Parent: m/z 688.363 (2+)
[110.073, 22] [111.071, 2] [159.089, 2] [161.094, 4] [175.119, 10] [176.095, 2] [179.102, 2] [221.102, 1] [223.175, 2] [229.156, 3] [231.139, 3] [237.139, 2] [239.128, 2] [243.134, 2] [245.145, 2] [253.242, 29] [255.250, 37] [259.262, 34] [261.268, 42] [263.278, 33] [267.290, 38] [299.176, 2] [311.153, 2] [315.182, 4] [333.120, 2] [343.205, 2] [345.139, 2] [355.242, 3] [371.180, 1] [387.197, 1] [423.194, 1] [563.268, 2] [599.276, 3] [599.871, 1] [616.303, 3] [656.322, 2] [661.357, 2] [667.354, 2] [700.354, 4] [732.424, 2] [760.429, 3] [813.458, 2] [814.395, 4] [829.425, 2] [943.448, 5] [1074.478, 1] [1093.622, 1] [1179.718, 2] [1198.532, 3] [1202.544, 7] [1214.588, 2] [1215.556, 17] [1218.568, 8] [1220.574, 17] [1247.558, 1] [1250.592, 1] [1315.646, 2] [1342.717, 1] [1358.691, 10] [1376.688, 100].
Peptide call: [+304.2071]-QNNVPQESR (90%)
Modifications: a TMTpro tag on the N-terminus; Theoretical neutral mass: 1374.7176 Da; Share of listed intensity explained: 5%; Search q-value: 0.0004; Observed mass: 1374.711 Da; Order not shown by the fragments: P5-S8
Annotation: 175.119 -> y1, 616.303 -> y5, 829.425 -> y7, 943.448 -> y8, 661.357 -> b3, 760.429 -> b4, 599.276 -> y5-NH3

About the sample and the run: The sample originates from Cricetulus griseus. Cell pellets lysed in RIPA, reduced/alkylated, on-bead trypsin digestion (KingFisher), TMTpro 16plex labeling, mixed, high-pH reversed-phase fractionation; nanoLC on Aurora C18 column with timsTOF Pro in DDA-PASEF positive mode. Conditions of this sample: run type: fraction series; strain: CHO-K1 GS; material: cells; extract: tryptic peptides, high pH reversed-phase fraction; fraction: fraction 1. Peptides were produced with trypsin as the protease. MS used: timsTOF Pro.